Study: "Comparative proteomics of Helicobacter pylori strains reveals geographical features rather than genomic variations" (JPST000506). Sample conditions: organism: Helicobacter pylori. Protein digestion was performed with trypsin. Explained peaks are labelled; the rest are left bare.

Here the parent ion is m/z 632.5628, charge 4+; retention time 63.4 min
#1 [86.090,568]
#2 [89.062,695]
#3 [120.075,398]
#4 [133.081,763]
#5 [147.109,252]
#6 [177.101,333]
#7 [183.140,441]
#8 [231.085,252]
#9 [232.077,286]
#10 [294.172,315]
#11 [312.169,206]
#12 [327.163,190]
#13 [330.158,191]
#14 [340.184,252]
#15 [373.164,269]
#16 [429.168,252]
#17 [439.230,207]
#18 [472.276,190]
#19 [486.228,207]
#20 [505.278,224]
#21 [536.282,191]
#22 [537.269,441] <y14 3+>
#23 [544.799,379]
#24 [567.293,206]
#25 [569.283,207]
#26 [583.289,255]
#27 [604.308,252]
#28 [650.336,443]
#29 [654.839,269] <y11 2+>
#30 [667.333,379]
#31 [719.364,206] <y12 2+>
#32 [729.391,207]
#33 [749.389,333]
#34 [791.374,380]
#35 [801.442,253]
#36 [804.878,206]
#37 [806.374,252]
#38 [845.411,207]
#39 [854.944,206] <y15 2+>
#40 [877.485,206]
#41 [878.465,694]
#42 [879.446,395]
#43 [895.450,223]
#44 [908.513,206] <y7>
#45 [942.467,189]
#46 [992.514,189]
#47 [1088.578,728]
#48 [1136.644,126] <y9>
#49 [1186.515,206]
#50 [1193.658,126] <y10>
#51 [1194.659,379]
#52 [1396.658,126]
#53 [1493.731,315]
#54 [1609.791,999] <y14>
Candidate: LGFSITEAVDGEDGLDKLEMLFK
ID confidence: very likely
Not ruled out: none found
PTMs: none
Monoisotopic mass: 2526.2564 Da
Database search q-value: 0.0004